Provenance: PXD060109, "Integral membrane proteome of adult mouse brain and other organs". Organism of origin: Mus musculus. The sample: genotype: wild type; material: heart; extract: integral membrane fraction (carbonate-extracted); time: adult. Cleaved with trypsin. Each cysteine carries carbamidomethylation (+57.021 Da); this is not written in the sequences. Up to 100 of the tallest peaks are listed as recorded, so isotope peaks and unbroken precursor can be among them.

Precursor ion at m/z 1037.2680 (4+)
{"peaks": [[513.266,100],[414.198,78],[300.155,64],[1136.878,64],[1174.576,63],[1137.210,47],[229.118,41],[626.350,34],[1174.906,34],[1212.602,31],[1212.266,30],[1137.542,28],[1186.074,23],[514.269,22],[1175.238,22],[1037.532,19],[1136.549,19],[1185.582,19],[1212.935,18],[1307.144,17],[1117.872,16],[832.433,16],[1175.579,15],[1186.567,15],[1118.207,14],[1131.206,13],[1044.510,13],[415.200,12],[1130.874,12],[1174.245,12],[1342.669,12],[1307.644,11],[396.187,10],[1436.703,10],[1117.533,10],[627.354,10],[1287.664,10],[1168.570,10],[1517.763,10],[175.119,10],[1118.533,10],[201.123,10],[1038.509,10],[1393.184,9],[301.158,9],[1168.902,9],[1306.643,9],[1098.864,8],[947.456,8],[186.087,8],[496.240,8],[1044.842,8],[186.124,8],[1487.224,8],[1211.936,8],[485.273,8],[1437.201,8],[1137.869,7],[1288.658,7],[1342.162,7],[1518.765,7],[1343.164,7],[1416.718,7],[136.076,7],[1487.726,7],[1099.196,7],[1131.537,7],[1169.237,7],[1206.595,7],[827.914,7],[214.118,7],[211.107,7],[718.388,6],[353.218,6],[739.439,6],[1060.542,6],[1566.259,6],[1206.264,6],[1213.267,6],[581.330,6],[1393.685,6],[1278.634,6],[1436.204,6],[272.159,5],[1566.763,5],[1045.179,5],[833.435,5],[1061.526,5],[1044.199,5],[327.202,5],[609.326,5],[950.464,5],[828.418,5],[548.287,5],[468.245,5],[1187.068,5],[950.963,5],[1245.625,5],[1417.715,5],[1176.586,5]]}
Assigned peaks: 175.119 [y1], 548.287 [y4], 718.388 [y6], 832.433 [y7], 947.456 [y8], 1060.542 [y9], 1174.576 [y10], 1287.664 [y11], 1416.718 [y12], 1517.763 [y13], 827.914 [y14²⁺], 950.464 [y17²⁺], 1185.582 [y21²⁺], 1306.643 [y24²⁺], 1342.162 [y25²⁺], 1436.204 [y27²⁺], 1117.533 [y32³⁺], 1136.549 [y33³⁺], 1174.245 [y34³⁺], 1211.936 [y35³⁺], 229.118 [b2], 300.155 [b3], 414.198 [b4], 513.266 [b5], 626.350 [b6], 739.439 [b7], 211.107 [b2-H2O], 396.187 [b4-H2O], 496.240 [b5-NH3], 609.326 [b6-NH3], 201.123 [a2], 272.159 [a3], 485.273 [a5], 186.087 [int AN], 186.124 [int GK], 214.118 [int NV], 327.202 [int NVI], 136.076 [Imm-Y], 301.158 [b3 M+1], 415.200 [b4 M+1], 514.269 [b5 M+1], 627.354 [b6 M+1], 828.418 [y14²⁺ M+1], 833.435 [y7 M+1], 950.963 [y17²⁺ M+1], 1117.872 [y32³⁺ M+1], 1118.207 [y32³⁺ M+2], 1118.533 [y32³⁺ M+3], 1136.878 [y33³⁺ M+1], 1137.210 [y33³⁺ M+2], 1137.542 [y33³⁺ M+3], 1175.579 [y10 M+1], 1176.586 [y10 M+2], 1186.074 [y21²⁺ M+1], 1186.567 [y21²⁺ M+2], 1187.068 [y21²⁺ M+3], 1212.266 [y35³⁺ M+1], 1212.602 [y35³⁺ M+2], 1212.935 [y35³⁺ M+3], 1288.658 [y11 M+1], 1307.144 [y24²⁺ M+1], 1307.644 [y24²⁺ M+2], 1342.669 [y25²⁺ M+1], 1343.164 [y25²⁺ M+2], 1417.715 [y12 M+1], 1436.703 [y27²⁺ M+1], 1437.201 [y27²⁺ M+2], 1518.765 [y13 M+1]
Best match: [+27.9949]-SLANVILGGYGTTSTAGGKPMEISGTHTEINLDNAVEMIR
Match confidence: 0.75
Not ruled out: S[+27.9949]LANVILGGYGTTSTAGGKPMEISGTHTEINLDNAVEMIR (0.15)
Protein: NAD(P) transhydrogenase, mitochondrial (Nnt, Q61941) | Taxon: Mus musculus | Neutral mass: 4145.043 Da